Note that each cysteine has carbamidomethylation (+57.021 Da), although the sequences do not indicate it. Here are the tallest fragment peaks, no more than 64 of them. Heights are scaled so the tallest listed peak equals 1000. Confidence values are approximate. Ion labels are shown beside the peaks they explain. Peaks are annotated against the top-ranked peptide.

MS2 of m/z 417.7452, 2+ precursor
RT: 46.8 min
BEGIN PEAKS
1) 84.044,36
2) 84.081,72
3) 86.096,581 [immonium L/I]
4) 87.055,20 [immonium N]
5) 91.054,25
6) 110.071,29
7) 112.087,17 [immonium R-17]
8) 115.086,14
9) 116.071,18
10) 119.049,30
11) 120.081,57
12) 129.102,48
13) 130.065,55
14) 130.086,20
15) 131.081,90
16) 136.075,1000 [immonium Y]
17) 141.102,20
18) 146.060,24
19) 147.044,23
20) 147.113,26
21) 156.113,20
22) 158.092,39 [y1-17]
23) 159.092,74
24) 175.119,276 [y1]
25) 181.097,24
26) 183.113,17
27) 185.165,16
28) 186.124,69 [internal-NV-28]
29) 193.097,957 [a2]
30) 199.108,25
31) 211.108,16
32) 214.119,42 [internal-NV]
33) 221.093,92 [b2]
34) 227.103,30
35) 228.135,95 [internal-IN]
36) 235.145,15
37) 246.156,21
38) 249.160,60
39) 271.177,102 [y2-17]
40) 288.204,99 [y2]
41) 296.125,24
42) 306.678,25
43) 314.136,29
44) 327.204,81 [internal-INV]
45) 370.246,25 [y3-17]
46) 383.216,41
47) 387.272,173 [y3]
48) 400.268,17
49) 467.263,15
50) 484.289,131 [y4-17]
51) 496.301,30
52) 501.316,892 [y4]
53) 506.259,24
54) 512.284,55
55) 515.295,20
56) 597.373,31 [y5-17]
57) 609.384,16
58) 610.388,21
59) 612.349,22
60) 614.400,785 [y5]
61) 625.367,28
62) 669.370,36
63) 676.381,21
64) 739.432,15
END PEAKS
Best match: GYINVLR (0.99)
PTMs: none; Calculated monoisotopic mass: 833.4759 Da; From protein: N-acetyltransferase domain-containing protein (KIW84_023260, A0A9D4YGZ8); Position in protein: 126-132; Organism: Pisum sativum; Neutral mass: 833.476 Da; Order not fixed by the main ion series: G1-Y2

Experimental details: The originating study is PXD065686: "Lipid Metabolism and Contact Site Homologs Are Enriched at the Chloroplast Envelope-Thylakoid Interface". The sample was prepared from Lathyrus oleraceus. Conditions of this sample: material: chloroplast membrane fraction; extract: sucrose gradient membrane fraction, in-gel tryptic digest. Proteins were digested with trypsin. Spectra were acquired on Orbitrap Eclipse.